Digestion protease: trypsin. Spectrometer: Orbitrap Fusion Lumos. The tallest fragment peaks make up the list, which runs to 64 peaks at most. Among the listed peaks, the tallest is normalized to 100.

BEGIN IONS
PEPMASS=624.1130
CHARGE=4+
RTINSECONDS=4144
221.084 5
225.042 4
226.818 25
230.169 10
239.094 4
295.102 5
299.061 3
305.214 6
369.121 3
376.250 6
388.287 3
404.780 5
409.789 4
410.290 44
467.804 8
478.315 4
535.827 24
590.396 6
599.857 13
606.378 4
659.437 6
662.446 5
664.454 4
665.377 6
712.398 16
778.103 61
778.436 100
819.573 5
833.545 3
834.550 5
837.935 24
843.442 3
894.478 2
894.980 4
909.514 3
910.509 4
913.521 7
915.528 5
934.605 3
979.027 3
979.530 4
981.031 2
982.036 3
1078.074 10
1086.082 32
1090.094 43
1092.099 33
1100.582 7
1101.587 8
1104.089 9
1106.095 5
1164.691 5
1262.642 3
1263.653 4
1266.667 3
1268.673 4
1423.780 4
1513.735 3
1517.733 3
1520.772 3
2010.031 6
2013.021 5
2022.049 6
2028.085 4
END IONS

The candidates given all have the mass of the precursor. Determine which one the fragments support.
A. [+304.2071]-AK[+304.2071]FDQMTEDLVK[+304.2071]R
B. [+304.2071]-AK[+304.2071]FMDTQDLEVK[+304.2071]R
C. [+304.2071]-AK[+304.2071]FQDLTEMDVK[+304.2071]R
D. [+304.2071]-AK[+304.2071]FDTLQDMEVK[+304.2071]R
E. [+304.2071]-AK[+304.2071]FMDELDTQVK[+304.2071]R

It's A: [+304.2071]-AK[+304.2071]FDQMTEDLVK[+304.2071]R. Per candidate, the matched b and y ions number 16 for A, 5 for B, 6 for C, 8 for D and 6 for E.

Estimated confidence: almost certain, 99%
Interpreted peaks:
410.29,y4^2
535.83,b4^2
837.94,b9^2
712.40,y9^2
599.86,b5^2
467.80,y5^2
665.38,b6^2
305.21,cleaved tag
590.40,y2-NH3
376.25,b1
404.78,b2^2
819.57,y4
1164.69,y7
478.32,b3^2
894.98,b10^2+i
1423.78,y9
843.44,y11^2
934.61,y5
894.48,b10^2